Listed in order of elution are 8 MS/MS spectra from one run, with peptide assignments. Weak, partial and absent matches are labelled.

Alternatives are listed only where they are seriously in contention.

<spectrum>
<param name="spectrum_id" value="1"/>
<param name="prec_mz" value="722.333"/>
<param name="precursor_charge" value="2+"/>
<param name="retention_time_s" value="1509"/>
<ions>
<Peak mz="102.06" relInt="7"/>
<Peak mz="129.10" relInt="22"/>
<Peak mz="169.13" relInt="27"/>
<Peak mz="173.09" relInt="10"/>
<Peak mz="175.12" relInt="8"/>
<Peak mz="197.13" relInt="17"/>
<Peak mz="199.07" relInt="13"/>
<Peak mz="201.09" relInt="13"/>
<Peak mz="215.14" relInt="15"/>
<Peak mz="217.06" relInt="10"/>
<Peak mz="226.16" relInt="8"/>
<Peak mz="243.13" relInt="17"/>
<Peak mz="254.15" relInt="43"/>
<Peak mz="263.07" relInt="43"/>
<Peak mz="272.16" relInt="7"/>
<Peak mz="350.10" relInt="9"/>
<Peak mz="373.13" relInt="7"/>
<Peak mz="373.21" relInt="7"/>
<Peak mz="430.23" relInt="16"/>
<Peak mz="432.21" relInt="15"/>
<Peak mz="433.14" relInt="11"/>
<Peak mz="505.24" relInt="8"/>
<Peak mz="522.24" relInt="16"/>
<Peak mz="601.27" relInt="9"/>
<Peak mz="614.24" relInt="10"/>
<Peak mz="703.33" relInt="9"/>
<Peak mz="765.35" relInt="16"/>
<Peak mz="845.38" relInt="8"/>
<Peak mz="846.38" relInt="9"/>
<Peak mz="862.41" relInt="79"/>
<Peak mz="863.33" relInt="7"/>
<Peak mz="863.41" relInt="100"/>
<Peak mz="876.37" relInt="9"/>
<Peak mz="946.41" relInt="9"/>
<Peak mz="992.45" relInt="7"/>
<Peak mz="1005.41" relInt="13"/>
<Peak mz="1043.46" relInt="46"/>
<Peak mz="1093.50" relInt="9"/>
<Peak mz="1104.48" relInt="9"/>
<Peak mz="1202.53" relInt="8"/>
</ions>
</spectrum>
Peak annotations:
- imm. E, 102.06
- y1-H2O, 129.10
- a2, 215.14
- b2, 243.13
- y11^2, 601.27
- y8, 876.37
- y9, 1005.41
- y10, 1104.48
Leading candidate: LEPVEADEGNENK - probable
PTMs: none
Bond coverage: 4 of 12
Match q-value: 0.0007
Observed mass: 1442.651 Da
Order taken from the database: L1-E2, A6-K13
Probably mixed in: M(ox)DSTEPPYSENR, 2+, precursor 721.30. Ions: y1 175.12, b2 263.07, b3 350.10, y4 505.24, y6 765.35, y7 862.41

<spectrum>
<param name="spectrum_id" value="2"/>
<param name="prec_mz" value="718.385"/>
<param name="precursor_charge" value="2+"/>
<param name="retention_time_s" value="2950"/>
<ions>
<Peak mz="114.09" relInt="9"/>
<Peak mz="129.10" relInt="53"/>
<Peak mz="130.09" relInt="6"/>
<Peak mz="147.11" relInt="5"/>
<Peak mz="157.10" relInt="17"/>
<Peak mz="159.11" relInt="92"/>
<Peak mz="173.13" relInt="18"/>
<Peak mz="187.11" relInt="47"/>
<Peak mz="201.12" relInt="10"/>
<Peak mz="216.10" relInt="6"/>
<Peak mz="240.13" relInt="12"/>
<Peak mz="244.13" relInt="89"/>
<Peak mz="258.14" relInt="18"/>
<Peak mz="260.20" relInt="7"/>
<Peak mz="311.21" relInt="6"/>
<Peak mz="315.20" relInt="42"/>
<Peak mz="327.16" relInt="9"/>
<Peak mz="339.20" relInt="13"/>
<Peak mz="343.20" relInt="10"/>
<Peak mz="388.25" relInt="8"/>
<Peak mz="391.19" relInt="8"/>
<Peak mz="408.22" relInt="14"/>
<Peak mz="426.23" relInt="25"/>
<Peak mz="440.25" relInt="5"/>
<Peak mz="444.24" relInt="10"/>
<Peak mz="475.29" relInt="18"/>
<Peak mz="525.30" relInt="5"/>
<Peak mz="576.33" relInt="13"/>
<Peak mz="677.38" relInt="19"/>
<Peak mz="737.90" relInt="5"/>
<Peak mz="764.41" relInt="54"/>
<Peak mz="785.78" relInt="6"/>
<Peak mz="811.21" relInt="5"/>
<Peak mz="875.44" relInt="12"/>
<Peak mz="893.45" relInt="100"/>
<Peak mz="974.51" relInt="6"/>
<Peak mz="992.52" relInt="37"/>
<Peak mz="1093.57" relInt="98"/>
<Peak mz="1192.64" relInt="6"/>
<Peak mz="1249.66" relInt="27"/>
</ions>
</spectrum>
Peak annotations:
- y1-H2O, 129.10
- y1-NH3, 130.09
- y1, 147.11
- y2-NH3, 187.11
- b2, 244.13
- a3, 315.20
- b3, 343.20
- b4, 440.25
- y10, 1093.57
- y11, 1192.64
Leading candidate: KDVPSKMAIFDGK - probable
PTMs: none
Bond coverage: 4 of 12
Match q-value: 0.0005
Observed mass: 1434.755 Da
Order taken from the database: K1-D2, S5-G12

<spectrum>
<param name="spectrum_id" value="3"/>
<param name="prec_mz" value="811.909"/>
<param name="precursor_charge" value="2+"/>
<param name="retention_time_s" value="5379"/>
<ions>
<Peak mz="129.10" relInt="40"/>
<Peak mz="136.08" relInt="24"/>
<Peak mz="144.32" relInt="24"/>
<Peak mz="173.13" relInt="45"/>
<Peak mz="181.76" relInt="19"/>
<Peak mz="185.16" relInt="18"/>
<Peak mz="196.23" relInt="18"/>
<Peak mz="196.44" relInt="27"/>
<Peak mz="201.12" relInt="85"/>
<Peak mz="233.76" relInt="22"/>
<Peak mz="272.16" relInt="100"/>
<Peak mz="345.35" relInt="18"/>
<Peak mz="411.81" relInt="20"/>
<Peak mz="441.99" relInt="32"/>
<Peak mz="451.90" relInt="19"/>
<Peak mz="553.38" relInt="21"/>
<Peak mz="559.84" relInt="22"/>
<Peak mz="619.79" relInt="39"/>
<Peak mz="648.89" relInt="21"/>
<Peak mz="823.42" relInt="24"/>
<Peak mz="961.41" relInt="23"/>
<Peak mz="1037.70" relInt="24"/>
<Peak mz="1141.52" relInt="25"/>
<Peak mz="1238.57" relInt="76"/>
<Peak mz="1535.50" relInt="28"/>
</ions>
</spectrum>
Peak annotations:
- y1-H2O, 129.10
- imm. Y, 136.08
- a2, 173.13
- b2, 201.12
- b3, 272.16
- y11^2, 619.79
- y10, 1141.52
- y11, 1238.57
Leading candidate: SLALPGSAENEYIMK - probable
PTMs: none
Bond coverage: 4 of 14
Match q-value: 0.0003
Observed mass: 1621.803 Da
Order taken from the database: S1-L2, G6-K15

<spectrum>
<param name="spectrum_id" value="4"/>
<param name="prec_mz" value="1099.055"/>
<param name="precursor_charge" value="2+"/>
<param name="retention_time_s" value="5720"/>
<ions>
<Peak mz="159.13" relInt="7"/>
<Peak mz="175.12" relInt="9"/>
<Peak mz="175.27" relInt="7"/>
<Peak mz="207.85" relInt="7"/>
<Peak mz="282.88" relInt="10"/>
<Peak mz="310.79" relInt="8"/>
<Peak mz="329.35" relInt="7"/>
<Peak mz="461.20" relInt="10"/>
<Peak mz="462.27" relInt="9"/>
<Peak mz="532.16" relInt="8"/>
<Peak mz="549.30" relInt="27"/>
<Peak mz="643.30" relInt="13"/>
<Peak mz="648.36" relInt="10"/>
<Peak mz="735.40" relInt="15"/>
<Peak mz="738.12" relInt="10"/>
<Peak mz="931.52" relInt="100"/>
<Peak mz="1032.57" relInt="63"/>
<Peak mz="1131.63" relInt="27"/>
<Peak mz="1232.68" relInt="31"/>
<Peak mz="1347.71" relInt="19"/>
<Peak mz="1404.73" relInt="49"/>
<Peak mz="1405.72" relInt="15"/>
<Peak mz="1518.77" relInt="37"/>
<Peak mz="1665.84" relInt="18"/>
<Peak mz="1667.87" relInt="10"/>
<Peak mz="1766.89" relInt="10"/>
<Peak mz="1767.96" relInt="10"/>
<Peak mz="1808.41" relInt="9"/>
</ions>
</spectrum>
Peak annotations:
- y1, 175.12
- y4, 462.27
- y5, 549.30
- y6, 648.36
- y7, 735.40
- y9, 931.52
- y10, 1032.57
- y11, 1131.63
- y12, 1232.68
- y13, 1347.71
- y14, 1404.73
- y15, 1518.77
- y16, 1665.84
- y17, 1766.89
Leading candidate: LSTETFNGDTVTPVSVSSSLR - secure
PTMs: none
Bond coverage: 14 of 20
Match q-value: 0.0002
Observed mass: 2196.095 Da
Order taken from the database: L1-E4, P13-V14, S18-L20

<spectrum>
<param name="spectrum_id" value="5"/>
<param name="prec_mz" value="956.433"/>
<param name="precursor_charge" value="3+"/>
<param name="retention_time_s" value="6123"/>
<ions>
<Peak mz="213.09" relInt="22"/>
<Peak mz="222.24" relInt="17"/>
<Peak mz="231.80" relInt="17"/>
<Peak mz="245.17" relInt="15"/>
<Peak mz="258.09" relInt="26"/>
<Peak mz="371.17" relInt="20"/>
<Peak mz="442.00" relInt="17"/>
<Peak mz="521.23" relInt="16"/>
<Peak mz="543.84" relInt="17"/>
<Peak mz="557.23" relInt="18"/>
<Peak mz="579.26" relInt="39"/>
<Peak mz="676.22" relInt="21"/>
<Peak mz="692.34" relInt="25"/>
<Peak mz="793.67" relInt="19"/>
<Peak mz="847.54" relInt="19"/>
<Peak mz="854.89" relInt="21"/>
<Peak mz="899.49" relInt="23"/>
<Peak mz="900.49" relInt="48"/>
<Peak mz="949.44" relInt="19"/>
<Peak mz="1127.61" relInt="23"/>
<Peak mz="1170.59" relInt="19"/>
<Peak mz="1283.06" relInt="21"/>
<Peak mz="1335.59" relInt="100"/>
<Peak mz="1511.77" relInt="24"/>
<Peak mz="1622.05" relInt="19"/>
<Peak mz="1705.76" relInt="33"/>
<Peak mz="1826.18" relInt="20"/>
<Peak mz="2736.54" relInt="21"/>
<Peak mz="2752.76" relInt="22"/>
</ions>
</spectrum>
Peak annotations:
- int(PC(cam)L), 371.17
- y5, 579.26
- y6, 692.34
- y8, 949.44
- y12, 1335.59
- y15, 1705.76
Leading candidate: EFSPDVVTSAEPC(cam)LPSSDQELSSEEK - uncertain
Observed mass: 2866.277 Da

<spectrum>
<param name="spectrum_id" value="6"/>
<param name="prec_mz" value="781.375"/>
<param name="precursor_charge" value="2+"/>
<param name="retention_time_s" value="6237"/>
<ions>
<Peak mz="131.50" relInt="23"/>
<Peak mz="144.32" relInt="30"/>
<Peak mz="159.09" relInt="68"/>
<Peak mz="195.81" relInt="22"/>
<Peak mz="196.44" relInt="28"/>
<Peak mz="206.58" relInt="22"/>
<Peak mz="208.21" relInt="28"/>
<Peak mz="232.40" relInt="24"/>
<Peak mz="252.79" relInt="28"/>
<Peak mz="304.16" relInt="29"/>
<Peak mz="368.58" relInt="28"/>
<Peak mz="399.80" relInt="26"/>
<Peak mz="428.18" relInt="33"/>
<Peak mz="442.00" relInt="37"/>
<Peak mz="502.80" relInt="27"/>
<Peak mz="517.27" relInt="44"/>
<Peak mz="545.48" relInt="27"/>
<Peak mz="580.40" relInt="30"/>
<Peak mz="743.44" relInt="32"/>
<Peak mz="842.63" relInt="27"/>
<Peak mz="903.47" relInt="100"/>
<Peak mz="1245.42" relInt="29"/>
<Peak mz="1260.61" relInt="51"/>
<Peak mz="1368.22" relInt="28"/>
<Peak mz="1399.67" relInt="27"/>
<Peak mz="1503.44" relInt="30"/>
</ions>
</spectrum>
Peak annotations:
- imm. W, 159.09
- y2, 304.16
- y4, 517.27
- y6, 743.44
- y7, 903.47
- y10, 1260.61
Leading candidate: SDVGNWC(cam)LLNVER - probable
PTMs: carbamidomethylation on C7
Bond coverage: 5 of 12
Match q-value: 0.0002
Observed mass: 1560.735 Da
Order taken from the database: S1-V3, G4-W6, N10-V11, E12-R13

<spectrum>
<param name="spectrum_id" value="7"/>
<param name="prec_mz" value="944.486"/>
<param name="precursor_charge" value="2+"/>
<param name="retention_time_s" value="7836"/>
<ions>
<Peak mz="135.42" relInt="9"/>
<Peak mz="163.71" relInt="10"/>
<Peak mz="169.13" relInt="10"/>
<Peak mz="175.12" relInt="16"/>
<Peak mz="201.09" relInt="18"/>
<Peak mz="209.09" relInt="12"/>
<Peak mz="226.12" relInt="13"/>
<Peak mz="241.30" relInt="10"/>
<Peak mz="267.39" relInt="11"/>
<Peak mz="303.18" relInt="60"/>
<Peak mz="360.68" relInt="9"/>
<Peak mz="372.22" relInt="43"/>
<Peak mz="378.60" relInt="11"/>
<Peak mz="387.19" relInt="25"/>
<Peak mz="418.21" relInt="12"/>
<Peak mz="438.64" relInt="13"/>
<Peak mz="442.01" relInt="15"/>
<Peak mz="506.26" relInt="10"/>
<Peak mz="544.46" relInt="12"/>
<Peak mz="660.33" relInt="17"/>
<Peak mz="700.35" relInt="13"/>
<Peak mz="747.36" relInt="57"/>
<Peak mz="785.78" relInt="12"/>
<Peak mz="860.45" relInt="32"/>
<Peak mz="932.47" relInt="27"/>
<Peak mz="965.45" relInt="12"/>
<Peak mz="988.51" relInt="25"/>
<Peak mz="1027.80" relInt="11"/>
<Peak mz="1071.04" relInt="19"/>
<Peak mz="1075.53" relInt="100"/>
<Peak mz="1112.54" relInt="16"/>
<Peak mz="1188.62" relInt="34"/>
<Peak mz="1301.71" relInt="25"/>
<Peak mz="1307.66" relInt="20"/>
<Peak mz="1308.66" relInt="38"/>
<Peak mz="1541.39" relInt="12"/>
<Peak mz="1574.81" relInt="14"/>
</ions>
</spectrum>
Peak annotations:
- y1, 175.12
- b2, 201.09
- y2, 303.18
- int(LGTD), 387.19
- y3, 418.21
- y5, 660.33
- b7, 700.35
- y6, 747.36
- y7, 860.45
- y8, 988.51
- y9, 1075.53
- y10, 1188.62
- y11, 1301.71
- y14, 1574.81
Leading candidate: AELGTDLLSQLSLEDQR - secure
PTMs: none
Bond coverage: 12 of 16
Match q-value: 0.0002
Observed mass: 1886.957 Da
Order taken from the database: A1-E2, G4-D6, L13-E14

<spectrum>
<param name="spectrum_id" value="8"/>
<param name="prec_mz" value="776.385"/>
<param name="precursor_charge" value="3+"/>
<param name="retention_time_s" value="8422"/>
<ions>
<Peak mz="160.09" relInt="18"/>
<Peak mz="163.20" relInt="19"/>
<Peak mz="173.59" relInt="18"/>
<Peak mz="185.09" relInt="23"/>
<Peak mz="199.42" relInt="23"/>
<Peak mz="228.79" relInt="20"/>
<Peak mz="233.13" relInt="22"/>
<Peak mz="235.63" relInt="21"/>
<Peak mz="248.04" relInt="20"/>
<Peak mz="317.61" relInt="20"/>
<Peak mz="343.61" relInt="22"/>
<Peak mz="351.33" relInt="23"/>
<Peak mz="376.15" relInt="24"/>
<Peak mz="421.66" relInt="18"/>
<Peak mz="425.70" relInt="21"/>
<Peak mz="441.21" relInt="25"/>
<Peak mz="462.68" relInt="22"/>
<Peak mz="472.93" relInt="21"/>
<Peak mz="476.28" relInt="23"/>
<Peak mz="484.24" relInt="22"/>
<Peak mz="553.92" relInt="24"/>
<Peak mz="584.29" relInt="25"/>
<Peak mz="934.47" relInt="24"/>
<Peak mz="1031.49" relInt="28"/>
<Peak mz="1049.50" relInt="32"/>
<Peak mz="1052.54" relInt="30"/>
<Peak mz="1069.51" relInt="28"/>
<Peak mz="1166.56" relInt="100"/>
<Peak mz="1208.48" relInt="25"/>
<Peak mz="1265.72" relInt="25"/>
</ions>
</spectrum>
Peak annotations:
- b2, 185.09
- int(PYD), 376.15
- y4, 476.28
- b9, 934.47
- b10-NH3, 1031.49
- y9, 1069.51
- y10, 1166.56
Leading candidate: SPPYTAFLGNLPYDVSEESIK - probable
PTMs: none
Bond coverage: 5 of 20
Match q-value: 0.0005
Observed mass: 2326.133 Da
Order taken from the database: S1-P2, P3-G9, N10-L11, Y13-E17, E18-K21

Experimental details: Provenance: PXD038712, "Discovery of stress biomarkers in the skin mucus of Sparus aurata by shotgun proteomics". The specimen is from Sparus aurata. Conditions of this sample: material: skin mucus; treatment: hypoxia. Protein cleavage by trypsin. Instrument of acquisition: Q Exactive.